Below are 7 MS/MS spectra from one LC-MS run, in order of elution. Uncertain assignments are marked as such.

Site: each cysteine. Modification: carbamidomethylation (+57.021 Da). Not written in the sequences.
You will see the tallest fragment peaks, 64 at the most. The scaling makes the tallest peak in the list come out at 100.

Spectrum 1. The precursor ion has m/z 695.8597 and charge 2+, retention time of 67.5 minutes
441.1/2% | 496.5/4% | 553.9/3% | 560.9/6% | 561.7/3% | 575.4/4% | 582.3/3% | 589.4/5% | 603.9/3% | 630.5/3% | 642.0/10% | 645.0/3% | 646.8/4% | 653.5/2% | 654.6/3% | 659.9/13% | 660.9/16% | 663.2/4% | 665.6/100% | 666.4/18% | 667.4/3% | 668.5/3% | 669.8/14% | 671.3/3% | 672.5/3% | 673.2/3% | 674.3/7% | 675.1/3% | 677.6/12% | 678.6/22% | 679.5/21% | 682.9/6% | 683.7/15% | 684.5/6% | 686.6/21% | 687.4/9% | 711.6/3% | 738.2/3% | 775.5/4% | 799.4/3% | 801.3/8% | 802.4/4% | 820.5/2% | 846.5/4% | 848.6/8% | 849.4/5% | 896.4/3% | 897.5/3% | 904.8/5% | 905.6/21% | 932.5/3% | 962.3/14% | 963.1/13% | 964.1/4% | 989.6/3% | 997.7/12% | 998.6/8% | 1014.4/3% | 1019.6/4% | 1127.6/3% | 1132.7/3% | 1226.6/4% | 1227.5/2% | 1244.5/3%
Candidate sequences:
- EELSMDDIVLVK	0.90
Annotated peaks:
  686.6 y6
  932.5 y8
  1019.6 y9
  1132.7 y10
  820.5 b7
  1014.4 b9-H2O
  1127.6 b10-H2O
  1226.6 b11-H2O
  1227.5 b11-H2O isotope

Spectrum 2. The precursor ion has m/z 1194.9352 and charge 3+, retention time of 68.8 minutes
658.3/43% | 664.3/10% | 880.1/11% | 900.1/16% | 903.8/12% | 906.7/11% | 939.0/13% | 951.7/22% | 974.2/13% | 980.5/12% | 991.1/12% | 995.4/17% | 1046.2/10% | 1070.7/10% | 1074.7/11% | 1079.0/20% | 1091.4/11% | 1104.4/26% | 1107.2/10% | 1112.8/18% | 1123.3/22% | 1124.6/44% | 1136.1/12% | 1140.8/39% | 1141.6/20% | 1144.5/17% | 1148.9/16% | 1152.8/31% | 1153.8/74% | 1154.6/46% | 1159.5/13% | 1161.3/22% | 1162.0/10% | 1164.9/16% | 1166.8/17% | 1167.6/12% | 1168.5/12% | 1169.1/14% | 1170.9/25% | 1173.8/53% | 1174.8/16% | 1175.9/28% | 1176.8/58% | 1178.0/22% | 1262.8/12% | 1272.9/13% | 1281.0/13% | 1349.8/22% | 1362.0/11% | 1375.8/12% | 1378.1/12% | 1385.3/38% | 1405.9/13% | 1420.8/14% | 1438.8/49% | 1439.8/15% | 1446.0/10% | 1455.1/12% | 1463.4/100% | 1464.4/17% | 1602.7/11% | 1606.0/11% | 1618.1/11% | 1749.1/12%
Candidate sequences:
- TTAVGAEIAHSFSSNENTITIGTQHELDPLTTVK	0.90
Annotated peaks:
  658.3 y6
  1152.8 y10
  1281.0 y11
  1438.8 y13
  991.1 y18++
  1112.8 y20++
  1385.3 y25++
  1606.0 y30++
  951.7 b10
  1602.7 b16
  1405.9 b27++
  1463.4 b28++
  1262.8 y11-H2O
  1749.1 y16-NH3
  1167.6 b12-H2O
  1420.8 y26++ or y13-H2O
  1439.8 y13 isotope

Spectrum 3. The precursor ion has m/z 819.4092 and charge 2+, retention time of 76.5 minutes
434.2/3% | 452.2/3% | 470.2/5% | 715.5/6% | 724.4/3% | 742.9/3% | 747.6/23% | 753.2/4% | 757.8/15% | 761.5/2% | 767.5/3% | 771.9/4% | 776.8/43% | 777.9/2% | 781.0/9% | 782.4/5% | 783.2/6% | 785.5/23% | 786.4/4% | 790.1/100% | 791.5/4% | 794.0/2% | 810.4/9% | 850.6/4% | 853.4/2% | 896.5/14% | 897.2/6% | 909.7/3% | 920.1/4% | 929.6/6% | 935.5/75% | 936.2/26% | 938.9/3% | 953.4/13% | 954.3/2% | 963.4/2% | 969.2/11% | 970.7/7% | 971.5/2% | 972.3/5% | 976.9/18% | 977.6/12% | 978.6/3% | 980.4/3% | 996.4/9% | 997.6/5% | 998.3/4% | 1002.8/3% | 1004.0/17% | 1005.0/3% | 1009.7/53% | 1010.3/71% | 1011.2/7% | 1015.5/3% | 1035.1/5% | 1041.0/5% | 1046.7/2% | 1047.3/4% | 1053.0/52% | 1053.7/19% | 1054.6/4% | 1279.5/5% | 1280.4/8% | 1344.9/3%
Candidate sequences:
- NITDTINSFASDALR	0.55
Annotated peaks:
  980.4 y9
  1279.5 b12
  761.5 y7-H2O
  963.4 y9-NH3
  810.4 p-H2O++

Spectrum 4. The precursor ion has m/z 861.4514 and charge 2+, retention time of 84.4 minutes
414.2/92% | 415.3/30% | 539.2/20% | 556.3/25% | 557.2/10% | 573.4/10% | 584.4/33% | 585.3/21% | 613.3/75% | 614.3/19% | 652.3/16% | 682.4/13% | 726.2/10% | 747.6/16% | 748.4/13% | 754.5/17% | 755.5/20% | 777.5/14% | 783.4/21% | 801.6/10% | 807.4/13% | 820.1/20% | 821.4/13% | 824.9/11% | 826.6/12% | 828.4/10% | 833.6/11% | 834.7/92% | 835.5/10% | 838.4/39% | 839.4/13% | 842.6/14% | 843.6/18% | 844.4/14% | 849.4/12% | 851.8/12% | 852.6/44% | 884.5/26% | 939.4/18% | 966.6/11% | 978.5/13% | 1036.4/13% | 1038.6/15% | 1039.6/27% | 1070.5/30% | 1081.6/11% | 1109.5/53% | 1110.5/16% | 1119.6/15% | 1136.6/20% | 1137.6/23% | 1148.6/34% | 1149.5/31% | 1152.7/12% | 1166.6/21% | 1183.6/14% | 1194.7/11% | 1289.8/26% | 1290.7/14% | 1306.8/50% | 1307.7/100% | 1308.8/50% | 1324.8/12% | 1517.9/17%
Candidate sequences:
- (-17.03)-QEGVAALWTGIGPNVAR	0.90
Annotated peaks:
  556.3 y5
  613.3 y6
  783.4 y8
  884.5 y9
  1070.5 y10
  1183.6 y11
  539.2 b6
  652.3 b7
  838.4 b8
  939.4 b9
  1109.5 b11
  1166.6 b12
  821.4 b8-NH3
  978.5 b10-H2O
  1148.6 b12-H2O
  852.6 p-H2O++
  557.2 y5 isotope
  614.3 y6 isotope
  839.4 b8 isotope
  1110.5 b11 isotope
  1149.5 b12-H2O isotope

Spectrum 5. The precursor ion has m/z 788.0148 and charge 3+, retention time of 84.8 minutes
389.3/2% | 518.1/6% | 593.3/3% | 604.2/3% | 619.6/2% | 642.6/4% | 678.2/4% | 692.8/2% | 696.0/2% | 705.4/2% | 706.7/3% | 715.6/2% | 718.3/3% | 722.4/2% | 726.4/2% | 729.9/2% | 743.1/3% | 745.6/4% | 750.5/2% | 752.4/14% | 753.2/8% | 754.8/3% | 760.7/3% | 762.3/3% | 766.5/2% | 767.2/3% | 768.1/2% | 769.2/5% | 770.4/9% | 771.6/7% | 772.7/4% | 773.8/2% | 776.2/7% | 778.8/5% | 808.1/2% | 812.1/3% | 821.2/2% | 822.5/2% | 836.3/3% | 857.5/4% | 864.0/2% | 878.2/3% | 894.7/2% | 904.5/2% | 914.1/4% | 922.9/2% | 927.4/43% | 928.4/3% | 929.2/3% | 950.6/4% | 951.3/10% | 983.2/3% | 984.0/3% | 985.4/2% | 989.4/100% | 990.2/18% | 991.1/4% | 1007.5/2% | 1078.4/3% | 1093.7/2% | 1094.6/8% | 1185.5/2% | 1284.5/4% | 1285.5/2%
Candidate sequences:
- CTADGVYFAEAVAECSLEDVR	0.99
Annotated peaks:
  518.1 y4
  718.3 y6
  878.2 y7
  1078.4 y9
  604.2 b6
  767.2 b7
  914.1 b8
  1185.5 b11
  1284.5 b12
  678.2 b13++
  1094.6 b20++
  989.4 y8-H2O
  1285.5 b12 isotope

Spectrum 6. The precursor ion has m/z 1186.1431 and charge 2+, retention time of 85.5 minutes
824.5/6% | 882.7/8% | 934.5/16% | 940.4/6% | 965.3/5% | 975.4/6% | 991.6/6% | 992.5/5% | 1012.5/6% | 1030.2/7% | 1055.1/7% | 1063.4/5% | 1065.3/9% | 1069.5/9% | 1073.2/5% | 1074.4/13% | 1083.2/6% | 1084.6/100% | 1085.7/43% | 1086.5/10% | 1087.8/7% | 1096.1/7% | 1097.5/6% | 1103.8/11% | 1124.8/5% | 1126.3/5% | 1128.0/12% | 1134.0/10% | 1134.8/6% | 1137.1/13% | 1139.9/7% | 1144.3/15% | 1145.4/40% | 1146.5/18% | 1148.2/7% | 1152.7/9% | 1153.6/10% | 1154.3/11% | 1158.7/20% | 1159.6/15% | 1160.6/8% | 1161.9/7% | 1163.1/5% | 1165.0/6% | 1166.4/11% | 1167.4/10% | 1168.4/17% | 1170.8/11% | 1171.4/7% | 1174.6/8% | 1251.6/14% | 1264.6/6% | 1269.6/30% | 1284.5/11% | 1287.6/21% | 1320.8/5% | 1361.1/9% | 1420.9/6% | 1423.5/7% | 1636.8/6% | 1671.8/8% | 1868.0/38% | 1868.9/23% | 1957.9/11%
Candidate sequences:
- SIFGVPVEEETVPYPSLIPVAK	0.90
Annotated peaks:
  824.5 y8
  1084.6 y10
  1671.8 y15
  1868.0 y17
  934.5 y17++
  1012.5 y19++
  1287.6 b12
  1957.9 b18
  940.4 b9-H2O
  1069.5 b10-H2O
  1269.6 b12-H2O
  1085.7 y10 isotope
  1868.9 y17 isotope

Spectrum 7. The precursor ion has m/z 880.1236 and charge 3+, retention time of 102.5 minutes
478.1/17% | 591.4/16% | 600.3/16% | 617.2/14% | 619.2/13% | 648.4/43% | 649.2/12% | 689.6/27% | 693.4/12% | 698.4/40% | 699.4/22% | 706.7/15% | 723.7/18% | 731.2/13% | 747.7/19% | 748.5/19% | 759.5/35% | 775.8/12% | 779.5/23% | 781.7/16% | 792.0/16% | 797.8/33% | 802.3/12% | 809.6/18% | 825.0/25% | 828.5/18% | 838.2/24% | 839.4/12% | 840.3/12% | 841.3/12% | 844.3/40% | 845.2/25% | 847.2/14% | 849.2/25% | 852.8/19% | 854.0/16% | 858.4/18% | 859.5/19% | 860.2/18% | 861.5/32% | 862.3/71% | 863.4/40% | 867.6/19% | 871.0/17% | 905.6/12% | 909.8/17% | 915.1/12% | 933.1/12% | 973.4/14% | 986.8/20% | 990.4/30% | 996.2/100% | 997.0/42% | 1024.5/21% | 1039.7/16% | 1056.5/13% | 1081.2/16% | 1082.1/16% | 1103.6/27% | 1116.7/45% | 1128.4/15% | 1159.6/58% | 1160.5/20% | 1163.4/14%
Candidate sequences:
- (-17.03)-QLVSQGHVLDVFASALDQVGLAEMK	0.90
Annotated peaks:
  478.1 y4
  591.4 y5
  648.4 y6
  990.4 y9
  1103.6 y10
  1159.6 b11
  689.6 b13++
  825.0 b16++
  996.2 b19++
  1024.5 b20++
  1081.2 b21++
  1116.7 b22++
  973.4 y9-NH3
  759.5 b15-H2O++
  649.2 y6 isotope
  1160.5 b11 isotope

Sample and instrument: Only two runs are present: one labelled as a control and one labelled 'PDSSalt', probably a salt treatment or a different sample type. Proteins were subjected to digestion with trypsin. Peptide fragmentation: CID. Fragment tolerance: 0.5 m/z.